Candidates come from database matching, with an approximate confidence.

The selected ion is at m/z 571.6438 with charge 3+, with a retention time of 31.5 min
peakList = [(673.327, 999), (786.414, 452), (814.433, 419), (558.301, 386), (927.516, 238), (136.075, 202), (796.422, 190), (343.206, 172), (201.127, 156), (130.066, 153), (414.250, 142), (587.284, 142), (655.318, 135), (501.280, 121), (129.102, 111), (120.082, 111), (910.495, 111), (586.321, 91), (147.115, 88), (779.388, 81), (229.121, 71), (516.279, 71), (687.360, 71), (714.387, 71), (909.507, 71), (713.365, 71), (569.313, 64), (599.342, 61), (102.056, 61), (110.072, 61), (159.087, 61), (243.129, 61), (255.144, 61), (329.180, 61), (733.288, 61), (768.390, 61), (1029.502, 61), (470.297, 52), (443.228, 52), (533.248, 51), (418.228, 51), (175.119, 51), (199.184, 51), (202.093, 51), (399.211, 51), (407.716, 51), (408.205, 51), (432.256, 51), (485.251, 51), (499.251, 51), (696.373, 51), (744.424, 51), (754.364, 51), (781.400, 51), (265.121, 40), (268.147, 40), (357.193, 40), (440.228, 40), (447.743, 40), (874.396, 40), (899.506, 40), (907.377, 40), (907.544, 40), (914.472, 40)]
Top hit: DLKLENTLLDGSAAPR [99%]
Precursor mass error: -0.5 ppm
Cleavages seen: 12 of 15
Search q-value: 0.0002
Order not fixed by the main ion series: D1-L2, K3-L4, A14-P15
Explained peaks: 175.12 y1, 343.21 y3, 414.25 y4, 501.28 y5, 558.30 y6, 673.33 y7, 786.41 y8, 899.51 y9, 229.12 b2, 470.30 b4, 599.34 b5, 357.19 b6^2, 814.43 b7, 407.72 b7^2, 927.52 b8, 255.14 y2-NH3, 655.32 y7-H2O, 796.42 b7-H2O, 399.21 b7-NH3^2, 909.51 b8-H2O, 910.50 b8-NH3, 569.31 b10-H2O^2, 201.13 a2, 329.18 NTL internal, 102.06 imm. E

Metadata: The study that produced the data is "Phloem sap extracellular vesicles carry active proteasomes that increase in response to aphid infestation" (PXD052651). The sample derives from Cucumis melo var. momordica. The study characterises the proteome of extracellular vesicles isolated from melon phloem sap and asks how it changes in response to aphid infestation. Vesicle samples from aphid-infested and non-infested plants were analysed; each run holds two pooled samples, with two runs per condition. Sample details: material: phloem sap extracellular vesicles. Cleavage enzyme: trypsin. The instrument was TripleTOF 5600.